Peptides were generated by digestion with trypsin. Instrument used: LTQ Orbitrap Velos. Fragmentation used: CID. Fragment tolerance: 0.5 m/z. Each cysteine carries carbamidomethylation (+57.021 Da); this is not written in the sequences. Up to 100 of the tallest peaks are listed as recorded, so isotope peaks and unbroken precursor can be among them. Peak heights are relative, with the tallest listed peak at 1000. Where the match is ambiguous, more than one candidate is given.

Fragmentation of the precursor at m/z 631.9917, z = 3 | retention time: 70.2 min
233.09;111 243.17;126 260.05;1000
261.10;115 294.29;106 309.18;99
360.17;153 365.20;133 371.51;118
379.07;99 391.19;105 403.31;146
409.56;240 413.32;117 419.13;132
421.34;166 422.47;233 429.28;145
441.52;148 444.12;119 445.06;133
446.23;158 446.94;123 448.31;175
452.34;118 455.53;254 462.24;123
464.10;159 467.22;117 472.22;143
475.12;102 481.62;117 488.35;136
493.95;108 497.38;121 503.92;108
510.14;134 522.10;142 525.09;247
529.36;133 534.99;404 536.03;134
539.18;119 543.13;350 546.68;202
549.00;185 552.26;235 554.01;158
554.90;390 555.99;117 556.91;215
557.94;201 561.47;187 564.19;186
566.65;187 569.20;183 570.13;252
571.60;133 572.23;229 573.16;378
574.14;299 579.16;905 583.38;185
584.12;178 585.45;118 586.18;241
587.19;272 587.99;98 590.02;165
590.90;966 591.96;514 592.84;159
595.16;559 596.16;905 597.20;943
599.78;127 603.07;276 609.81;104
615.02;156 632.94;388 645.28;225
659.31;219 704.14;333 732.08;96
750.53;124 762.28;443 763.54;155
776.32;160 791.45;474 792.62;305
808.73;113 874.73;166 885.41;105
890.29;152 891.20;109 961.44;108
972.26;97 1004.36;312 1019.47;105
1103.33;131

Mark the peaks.
260.05 (y2 +LK); 791.45 (y7); 890.29 (y8 +V); 1019.47 (y9 +E); 510.14 (y9(2+)); 566.65 (y10(2+) +L); 564.19 (b5); 762.28 (b7 +VV); 1004.36 (b9 +LE); 552.26 (b10(2+) +V); 596.16 (b11(2+) +S); 572.23 (y5-NH3); 543.13 (b10-H2O(2+)); 704.14 (y6 or b13(2+)); 792.62 (y7 M+1); 891.20 (y8 M+1)

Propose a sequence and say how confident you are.
VSDDFVVLEVSDTVELK, secure

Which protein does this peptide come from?
Sec translocon accessory complex subunit YajC (yajC, Q88PL6), residues 77 to 93.

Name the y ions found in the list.
y2, y7, y8, y9 and y10.